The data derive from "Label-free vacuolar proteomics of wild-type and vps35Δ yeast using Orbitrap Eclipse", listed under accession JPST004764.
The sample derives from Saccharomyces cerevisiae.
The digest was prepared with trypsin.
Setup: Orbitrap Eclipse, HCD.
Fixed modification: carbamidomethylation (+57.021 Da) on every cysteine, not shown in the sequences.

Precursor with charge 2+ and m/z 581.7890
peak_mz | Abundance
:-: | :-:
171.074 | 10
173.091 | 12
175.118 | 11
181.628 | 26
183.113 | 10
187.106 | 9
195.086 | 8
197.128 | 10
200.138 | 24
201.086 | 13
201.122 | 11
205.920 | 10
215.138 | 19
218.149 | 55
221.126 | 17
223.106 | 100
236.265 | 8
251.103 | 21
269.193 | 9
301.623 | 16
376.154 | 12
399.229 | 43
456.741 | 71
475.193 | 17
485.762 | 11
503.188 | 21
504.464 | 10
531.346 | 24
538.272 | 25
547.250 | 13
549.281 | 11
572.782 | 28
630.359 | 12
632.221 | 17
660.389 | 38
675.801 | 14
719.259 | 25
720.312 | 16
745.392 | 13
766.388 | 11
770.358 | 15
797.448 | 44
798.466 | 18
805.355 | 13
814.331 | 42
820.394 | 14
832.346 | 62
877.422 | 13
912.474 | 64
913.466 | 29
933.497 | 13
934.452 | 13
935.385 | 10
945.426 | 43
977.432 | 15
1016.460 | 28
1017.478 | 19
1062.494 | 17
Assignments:
200.138,y2-H2O
201.122,y2-NH3
218.149,y2
223.106,a2
251.103,b2
399.229,y7²⁺
456.741,y8²⁺
475.193,a4
503.188,b4
531.346,y5
538.272,y9²⁺
572.782,prec-H2O²⁺
632.221,b5
660.389,y6
719.259,b6
797.448,y7
814.331,b7-H2O
832.346,b7
912.474,y8
945.426,b8
1016.460,b9
Peptide call: SYDHESLLAK, 99%
Mods: none
Formula: C51H79N13O18
Error: -2.7 ppm
Explained intensity: 62%
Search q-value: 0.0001
Protein: E3 ubiquitin-protein ligase BRE1 (BRE1, Q07457)
Location: 314-323
Taxon: Saccharomyces cerevisiae
Observed mass: 1161.563 Da
Stretches of unproven order: none